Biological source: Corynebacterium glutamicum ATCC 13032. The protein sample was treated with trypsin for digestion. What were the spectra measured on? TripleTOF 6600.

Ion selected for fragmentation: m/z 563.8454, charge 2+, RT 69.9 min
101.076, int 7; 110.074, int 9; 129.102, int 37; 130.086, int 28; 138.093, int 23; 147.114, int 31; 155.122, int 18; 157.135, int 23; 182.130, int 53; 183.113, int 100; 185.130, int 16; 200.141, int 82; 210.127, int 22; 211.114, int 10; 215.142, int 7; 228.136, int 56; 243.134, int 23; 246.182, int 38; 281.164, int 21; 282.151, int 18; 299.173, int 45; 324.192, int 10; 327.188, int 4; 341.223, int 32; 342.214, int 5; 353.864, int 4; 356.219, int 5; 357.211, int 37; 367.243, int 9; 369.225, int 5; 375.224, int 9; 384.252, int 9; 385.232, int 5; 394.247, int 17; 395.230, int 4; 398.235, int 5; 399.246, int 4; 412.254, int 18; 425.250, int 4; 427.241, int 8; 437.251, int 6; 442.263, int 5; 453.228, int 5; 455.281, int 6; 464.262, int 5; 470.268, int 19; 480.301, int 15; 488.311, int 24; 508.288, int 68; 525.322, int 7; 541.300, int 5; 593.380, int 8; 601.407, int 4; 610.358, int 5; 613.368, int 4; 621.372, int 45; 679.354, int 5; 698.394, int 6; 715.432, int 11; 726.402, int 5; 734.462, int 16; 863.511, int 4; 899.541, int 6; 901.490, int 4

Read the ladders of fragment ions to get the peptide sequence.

With a charge of 2+, the precursor at m/z 563.8454 amounts to 1125.676 Da as a neutral molecule.

y series, C-terminal end first, starting from the mass of water plus a proton (19.018):
y1 147.114: +128.096 = K
y2 246.182: +99.068 = V
y3 375.224: +129.042 = E
y4 488.311: +113.087 = L/I
y6 715.432: +227.121 = perhaps A + R, or L/I + N, or Q + V (order unknown)
Spacing between the final y ion and MH+: 411.25 = an open gap

Starting from a proton (1.007), the b series reads from the N-terminus:
b2 228.136: +227.129 = perhaps A + R, or L/I + N, or Q + V (order unknown)
b3 299.173: +71.037 = A
b4 412.254: +113.081 = L/I

Result: <gap 227.129>AL<gap 227.121>LEVK, incomplete where a mass is shown. Leu and Ile weigh the same, so both are written L.

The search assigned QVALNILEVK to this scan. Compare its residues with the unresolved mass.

The gap of 227.129 is QV, calculated 227.127.
The gap of 227.121 is NI, calculated 227.127.
The whole peptide comes to 1125.676 Da, against 1125.676 measured.

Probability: 99%
What each peak is:
mz,ion
200.141,a2
508.288,b5-H2O
228.136,b2
299.173,b3
621.372,b6-H2O
246.182,y2
357.211,y3-H2O
129.102,y1-H2O
147.114,y1
130.086,y1-NH3
488.311,y4
243.134,int LE
157.135,int AL-CO
210.127,b2-H2O
281.164,b3-H2O
412.254,b4
394.247,b4-H2O
734.462,b7-H2O
185.130,int AL
715.432,y6
375.224,y3
356.219,int ILE
863.511,b8-H2O
395.230,b4-NH3